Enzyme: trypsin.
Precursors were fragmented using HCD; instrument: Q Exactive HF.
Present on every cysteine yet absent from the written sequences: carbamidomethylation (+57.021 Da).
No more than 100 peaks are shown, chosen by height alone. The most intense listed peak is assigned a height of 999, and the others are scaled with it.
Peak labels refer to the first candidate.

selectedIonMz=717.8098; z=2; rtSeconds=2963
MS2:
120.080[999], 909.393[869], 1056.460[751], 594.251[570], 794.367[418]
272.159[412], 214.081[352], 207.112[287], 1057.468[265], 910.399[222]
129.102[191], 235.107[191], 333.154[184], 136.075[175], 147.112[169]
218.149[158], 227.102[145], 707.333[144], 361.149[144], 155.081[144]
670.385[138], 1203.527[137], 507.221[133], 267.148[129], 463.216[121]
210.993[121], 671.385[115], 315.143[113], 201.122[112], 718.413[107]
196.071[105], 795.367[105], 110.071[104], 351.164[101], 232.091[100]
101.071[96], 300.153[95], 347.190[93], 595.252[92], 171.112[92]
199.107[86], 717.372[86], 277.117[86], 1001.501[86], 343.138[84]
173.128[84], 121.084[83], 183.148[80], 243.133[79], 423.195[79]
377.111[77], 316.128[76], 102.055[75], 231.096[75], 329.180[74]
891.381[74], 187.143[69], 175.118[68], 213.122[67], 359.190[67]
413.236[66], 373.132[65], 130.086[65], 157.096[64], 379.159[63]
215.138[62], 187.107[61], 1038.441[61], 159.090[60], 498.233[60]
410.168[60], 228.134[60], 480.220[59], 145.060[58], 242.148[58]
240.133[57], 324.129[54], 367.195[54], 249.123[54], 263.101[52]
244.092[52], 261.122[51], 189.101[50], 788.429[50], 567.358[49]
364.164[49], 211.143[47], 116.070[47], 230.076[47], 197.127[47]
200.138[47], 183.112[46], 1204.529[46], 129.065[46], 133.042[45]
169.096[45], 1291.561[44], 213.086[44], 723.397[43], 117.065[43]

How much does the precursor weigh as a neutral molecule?
Result 1433.605 Da; calc: (m/z − 1.00728) × 2.

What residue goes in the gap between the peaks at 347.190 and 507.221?
A residue mass of 160.031, that of cysteine (C) with carbamidomethylation, matches the observed gap of 160.031.

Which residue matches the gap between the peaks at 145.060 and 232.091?
The spacing of 87.031 matches serine (S), whose residue mass is 87.032.

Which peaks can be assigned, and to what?
y1 at 147.112, y2 at 218.149, y3 at 347.190, y4 at 507.221, y5 at 594.251, y6 at 707.333, y7 at 794.367, y8 at 909.393, y9 at 1056.460, y10 at 1203.527, b2 at 145.060, b3 at 232.091, b4 at 379.159, y1-H2O at 129.102, y1-NH3 at 130.086, y2-H2O at 200.138, y2-NH3 at 201.122, y3-H2O at 329.180, y8-H2O at 891.381, y9-H2O at 1038.441, b3-H2O at 214.081, b4-H2O at 361.149, a2 at 117.065, a4 at 351.164, int. SF-CO at 207.112, int. SF at 235.107, int. FD at 263.101, int. SCE at 377.111, int. FFD at 410.168, int. FDSI at 463.216, imm(E) at 102.055, imm(F) at 120.080, imm(C(cam)) at 133.042, imm(F) M+1 at 121.084, y5 M+1 at 595.252, y7 M+1 at 795.367, y8 M+1 at 910.399, y9 M+1 at 1057.468, y10 M+1 at 1204.529

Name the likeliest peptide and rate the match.
GSSFFDSISCEAK
Confidence: 0.99

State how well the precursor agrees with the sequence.
Theoretical m/z = 717.8139, thus error = -5.7 ppm.